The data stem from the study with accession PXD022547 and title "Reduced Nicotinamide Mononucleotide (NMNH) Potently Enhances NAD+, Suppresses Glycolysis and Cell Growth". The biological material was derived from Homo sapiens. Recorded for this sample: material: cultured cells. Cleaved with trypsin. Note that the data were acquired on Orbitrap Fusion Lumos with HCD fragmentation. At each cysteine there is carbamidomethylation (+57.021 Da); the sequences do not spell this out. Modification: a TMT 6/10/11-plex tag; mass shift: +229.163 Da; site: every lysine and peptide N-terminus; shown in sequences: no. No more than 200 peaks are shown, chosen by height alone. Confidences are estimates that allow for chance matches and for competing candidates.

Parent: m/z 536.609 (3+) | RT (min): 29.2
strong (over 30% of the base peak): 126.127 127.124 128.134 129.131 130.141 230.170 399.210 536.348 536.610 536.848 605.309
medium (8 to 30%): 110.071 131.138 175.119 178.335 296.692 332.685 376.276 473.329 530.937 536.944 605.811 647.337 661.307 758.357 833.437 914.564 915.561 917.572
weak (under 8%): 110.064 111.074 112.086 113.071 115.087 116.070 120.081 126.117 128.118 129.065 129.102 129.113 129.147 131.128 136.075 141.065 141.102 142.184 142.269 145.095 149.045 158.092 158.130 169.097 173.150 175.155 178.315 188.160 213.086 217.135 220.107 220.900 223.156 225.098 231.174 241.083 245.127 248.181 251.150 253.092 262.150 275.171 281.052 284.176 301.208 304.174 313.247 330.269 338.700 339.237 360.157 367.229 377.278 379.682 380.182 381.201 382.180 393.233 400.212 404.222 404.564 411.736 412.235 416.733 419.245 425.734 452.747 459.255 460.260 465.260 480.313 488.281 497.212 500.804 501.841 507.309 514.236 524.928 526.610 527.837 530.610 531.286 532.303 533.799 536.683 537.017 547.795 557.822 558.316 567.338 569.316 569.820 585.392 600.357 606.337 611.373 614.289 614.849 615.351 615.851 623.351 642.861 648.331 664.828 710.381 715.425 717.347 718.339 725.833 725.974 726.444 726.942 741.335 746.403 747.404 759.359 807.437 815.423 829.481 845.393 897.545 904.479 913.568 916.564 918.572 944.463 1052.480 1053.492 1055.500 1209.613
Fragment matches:
Imm-H	110.071
Imm-H+i	111.074
Imm-R-NH3	112.086
Imm-F	120.081
reporter	126.117
reporter	126.127
reporter	127.124
reporter	128.134
Imm-R	129.113
reporter	129.131
reporter	130.141
reporter	131.138
Imm-Y	136.075
y1-NH3	158.092
y1	175.119
int. HS	225.098
cleaved tag	230.170
cleaved tag+i	231.174
y2-NH3	245.127
int. DH	253.092
y2	262.150
b2(2+)	275.171
b3(2+)	332.685
int. PFD	360.157
y6(2+)	379.682
y6(2+)+i	380.182
y3-H2O	381.201
y3-NH3	382.180
b1	393.233
y3	399.210
y3+i	400.212
b5-H2O(2+)	416.733
b5(2+)	425.734
b6-H2O(2+)	465.260
y4-NH3	497.212
y4	514.236
precursor-H2O(3+)	530.610
precursor-NH3(3+)	530.937
b2-NH3	532.303
precursor(3+)	536.610
precursor(3+)+i	536.944
b7(2+)	547.795
b8(2+)	605.309
b8(2+)+i	605.811
b3-NH3	647.337
y5	661.307
b9-H2O(2+)	664.828
b10(2+)	717.347
y6-NH3	741.335
b4-NH3	746.403
b4-NH3+i	747.404
y6	758.357
y6+i	759.359
b5-NH3	833.437
y7	845.393
y8	944.463
b8	1209.613
Candidate: YRDVSPFDHSR, probability 0.99
Modifications: only the fixed ones
Calculated monoisotopic mass: 1606.8055 Da
Intensity explained: 56%
Cleavages seen: 10 of 10
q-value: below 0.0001
Order taken from the database: none